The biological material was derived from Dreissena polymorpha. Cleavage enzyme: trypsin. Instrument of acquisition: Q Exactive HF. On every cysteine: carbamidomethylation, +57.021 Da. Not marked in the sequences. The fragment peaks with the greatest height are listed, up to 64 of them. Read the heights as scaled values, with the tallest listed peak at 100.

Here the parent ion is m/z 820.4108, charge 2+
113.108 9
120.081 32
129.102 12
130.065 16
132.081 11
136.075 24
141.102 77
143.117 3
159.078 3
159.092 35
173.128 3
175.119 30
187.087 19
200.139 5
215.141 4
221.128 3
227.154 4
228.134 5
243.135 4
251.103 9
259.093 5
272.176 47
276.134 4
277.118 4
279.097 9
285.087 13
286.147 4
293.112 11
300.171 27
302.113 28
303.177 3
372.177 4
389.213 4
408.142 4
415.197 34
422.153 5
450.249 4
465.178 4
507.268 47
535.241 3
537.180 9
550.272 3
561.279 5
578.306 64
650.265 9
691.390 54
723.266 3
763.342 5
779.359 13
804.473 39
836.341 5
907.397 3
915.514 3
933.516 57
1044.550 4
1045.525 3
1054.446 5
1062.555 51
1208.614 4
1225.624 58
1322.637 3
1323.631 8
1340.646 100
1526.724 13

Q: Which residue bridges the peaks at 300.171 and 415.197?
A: The spacing comes out at 115.026. That corresponds to aspartate (D), residue mass 115.027.

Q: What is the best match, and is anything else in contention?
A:
#1 IWDYEELLAGFQR - very strong, 99%

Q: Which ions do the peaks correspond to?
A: 175.119 = y(1) +R, 303.177 = y(2) +Q, 450.249 = y(3) +F, 507.268 = y(4) +G, 578.306 = y(5) +A, 691.390 = y(6) +L, 804.473 = y(7) +L, 933.516 = y(8) +E, 1062.555 = y(9) +E, 1225.624 = y(10) +Y, 1340.646 = y(11) +D, 1526.724 = y(12) +W, 300.171 = b(2) +IW, 415.197 = b(3) +D, 836.341 = b(6) +YEE, 286.147 = y(2)-NH3, 561.279 = y(5)-NH3, 915.514 = y(8)-H2O, 1044.550 = y(9)-H2O, 1045.525 = y(9)-NH3, 1322.637 = y(11)-H2O, 1323.631 = y(11)-NH3, 272.176 = a(2), 215.141 = internal-EL-CO, 243.135 = internal-EL, 251.103 = internal-DY-CO, 259.093 = internal-EE, 276.134 = internal-FQ, 279.097 = internal-DY, 293.112 = internal-YE, 302.113 = internal-WD, 372.177 = internal-EEL, 408.142 = internal-DYE, 422.153 = internal-YEE, 465.178 = internal-WDY, 535.241 = internal-YEEL, 537.180 = internal-DYEE, 120.081 = imm. F, 136.075 = imm. Y, 159.092 = imm. W